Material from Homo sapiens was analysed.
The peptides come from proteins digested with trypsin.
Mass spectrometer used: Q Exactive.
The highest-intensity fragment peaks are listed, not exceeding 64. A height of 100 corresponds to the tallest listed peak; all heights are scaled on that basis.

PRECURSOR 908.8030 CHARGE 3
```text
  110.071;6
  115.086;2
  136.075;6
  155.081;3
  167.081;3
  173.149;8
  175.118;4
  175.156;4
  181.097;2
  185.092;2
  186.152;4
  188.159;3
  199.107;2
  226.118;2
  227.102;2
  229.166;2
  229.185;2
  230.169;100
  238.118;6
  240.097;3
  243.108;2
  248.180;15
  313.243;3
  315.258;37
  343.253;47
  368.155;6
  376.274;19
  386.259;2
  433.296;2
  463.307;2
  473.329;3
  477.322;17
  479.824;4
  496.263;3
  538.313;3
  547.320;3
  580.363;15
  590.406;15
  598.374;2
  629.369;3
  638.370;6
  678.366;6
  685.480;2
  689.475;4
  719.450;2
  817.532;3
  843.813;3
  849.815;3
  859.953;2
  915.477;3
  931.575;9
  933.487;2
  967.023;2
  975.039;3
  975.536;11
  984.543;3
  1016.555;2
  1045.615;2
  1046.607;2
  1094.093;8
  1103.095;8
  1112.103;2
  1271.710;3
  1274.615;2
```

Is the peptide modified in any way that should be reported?
Yes, it has a TMT 6/10/11-plex tag on the N-terminus, phosphorylation on T4, phosphorylation on S12 and a TMT 6/10/11-plex tag on K21.

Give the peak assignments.
int(PGA) (226.118) | cleaved tag (230.169) | int(GAGG) (243.108) | a1 (315.258) | b1 (343.253) | y1 (376.274) | y2 (477.322) | int(PGAGGR) (496.263) | b10-H3PO4(2+) (538.313) | b4-H3PO4 (580.363) | y3 (590.406) | y4 (689.475) | y5 (817.532) | y6 (931.575) | y17-H3PO4(2+) (975.039) | y7 (1045.615) | y9 (1271.710)

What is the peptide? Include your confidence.
(tmt)-IPGT(ph)PGAGGRLS(ph)PENNQVLTK(tmt) - firm